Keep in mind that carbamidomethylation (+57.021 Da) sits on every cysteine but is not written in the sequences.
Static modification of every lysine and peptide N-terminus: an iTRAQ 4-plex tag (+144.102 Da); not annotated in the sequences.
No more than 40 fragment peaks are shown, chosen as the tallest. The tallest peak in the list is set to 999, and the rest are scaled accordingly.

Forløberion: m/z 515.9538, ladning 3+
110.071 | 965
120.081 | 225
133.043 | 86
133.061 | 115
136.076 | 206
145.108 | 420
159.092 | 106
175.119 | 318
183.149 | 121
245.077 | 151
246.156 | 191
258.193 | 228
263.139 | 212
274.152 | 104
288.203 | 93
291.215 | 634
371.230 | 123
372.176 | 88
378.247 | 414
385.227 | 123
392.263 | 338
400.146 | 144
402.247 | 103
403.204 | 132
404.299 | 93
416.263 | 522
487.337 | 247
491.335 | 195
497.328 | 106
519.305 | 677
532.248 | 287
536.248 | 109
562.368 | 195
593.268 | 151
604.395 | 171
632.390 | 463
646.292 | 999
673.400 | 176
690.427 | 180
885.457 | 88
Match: GSNENPLQALSK, 0.99
Formula: C60[13C]6H112N18[15N]2O22
Protein match: Thioredoxin domain-containing protein 2 (Txndc2, Q6P902)
Neutral mass: 1544.840 Da
Residues the ladder does not order: G1-N3, P6-L7
Marked peaks:
291.215 y1
378.247 y2
491.335 y3
562.368 y4
690.427 y5
403.204 b3
532.248 b4
646.292 b5
673.400 y5-NH3
145.108 cleaved tag

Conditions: The biological material was derived from Mus musculus. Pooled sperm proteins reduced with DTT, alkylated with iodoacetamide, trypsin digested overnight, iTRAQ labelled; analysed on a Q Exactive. Sample details: material: sperm; itraq mix: Cmtm4 knockout and wild type. Digestion: trypsin. The data come from Q Exactive.